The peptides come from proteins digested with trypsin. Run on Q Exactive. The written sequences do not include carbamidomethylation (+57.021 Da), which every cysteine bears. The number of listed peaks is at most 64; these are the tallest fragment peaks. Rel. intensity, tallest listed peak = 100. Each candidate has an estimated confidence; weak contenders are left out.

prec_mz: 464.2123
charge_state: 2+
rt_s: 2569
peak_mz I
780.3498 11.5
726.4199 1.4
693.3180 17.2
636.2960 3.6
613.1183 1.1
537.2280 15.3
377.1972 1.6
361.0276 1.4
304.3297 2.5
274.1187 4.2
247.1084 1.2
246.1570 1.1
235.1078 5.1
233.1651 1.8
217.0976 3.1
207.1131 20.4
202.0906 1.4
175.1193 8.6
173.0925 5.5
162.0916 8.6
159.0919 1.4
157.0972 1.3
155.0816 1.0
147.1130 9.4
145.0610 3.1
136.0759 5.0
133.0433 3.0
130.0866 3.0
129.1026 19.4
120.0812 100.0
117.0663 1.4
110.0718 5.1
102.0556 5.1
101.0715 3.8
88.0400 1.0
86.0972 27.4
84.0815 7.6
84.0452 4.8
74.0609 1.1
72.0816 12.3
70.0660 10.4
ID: FSGVCMAR
Confidence: near certain
Elemental formula: C38H62N12O11S2; Theoretical neutral mass: 926.4102 Da; Matched intensity: 68%; Bond coverage: 7 of 7; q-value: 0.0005
Peaks accounted for:
y1: 175.12
y2: 246.16
y3: 377.20
y4: 537.23
y5: 636.30
y6: 693.32
y7: 780.35
b2: 235.11
b2-H2O: 217.10
b3-H2O: 274.12
a2: 207.11
internal SG-CO: 117.07
internal GV-CO: 129.10
internal SG: 145.06
internal GV: 157.10
imm(V): 72.08
imm(F): 120.08
imm(C(cam)): 133.04